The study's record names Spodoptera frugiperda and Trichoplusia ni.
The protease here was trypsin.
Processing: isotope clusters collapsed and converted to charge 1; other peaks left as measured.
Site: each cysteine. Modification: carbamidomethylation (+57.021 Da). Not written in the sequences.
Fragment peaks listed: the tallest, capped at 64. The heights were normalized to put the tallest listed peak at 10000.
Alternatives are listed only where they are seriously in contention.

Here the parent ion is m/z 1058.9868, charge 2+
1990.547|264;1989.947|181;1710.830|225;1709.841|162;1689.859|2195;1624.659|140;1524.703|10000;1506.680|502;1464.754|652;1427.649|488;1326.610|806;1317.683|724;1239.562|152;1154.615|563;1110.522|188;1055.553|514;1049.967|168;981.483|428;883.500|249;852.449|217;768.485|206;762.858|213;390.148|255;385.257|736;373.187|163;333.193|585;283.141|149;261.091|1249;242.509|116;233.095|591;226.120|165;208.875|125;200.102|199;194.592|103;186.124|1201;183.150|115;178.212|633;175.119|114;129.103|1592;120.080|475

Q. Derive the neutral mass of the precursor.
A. It comes to 2115.959 Da, via (m/z − 1.00728) × 2.

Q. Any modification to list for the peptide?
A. No modification to report.

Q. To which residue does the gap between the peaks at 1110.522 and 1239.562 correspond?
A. Observed difference: 129.040. Matching residue: glutamate (E). Residue mass: 129.043.

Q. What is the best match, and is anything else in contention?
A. EMFGKPTSEEEAFQMLSR
Est. probability: 99%
Other candidates: none found

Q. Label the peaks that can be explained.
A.
175.119 → y1+
852.449 → y7+
981.483 → y8+
1110.522 → y9+
1239.562 → y10+
1326.610 → y11+
1427.649 → y12+
1524.703 → y13+
762.858 → y13++
1709.841 → y15+
261.091 → b2+
1506.680 → y13-H2O+
390.148 → b3-H2O+
233.095 → a2+
1049.967 → precursor-H2O++
186.124 → int GK
333.193 → int FGK
120.080 → F immonium
1710.830 → y15+ M+1

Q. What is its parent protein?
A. Uncharacterized protein LOC113493066 (LOC113493066, A0A7E5VEI3, Trichoplusia ni), residues 94 to 111.

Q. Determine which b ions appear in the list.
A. b2.